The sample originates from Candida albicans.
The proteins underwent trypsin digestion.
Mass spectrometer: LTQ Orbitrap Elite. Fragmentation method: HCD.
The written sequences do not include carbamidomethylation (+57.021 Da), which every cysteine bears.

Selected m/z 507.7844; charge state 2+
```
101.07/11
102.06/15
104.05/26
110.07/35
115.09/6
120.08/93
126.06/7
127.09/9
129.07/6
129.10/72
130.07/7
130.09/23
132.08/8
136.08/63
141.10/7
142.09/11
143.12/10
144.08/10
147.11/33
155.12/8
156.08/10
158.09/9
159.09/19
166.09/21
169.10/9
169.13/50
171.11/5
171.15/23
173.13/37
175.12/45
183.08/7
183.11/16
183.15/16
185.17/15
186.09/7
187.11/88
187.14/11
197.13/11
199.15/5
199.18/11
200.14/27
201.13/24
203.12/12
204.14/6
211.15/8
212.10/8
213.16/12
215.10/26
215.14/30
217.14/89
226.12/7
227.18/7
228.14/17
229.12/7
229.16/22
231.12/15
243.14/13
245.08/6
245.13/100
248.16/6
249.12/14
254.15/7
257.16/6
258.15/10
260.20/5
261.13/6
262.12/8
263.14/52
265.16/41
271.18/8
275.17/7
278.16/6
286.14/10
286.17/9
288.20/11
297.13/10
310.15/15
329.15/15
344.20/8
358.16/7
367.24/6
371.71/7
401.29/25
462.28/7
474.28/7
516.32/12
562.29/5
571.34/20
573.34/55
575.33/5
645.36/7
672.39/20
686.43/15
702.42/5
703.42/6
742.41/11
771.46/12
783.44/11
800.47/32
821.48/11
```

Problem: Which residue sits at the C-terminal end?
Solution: Arginine, R.

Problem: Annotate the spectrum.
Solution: y1 +R (175.12), y2 +I (288.20), y3 +I (401.29), y4 +D (516.32), y5 +G (573.34), y6 +I (686.43), y7 +N (800.47), b2 +DV (215.10), b3 +N (329.15), y1-NH3 (158.09), y2-NH3 (271.18), y7-NH3 (783.44), a2 (187.11)

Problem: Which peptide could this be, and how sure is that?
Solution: DVNIGDIIR
How sure: secure
Close rivals: none found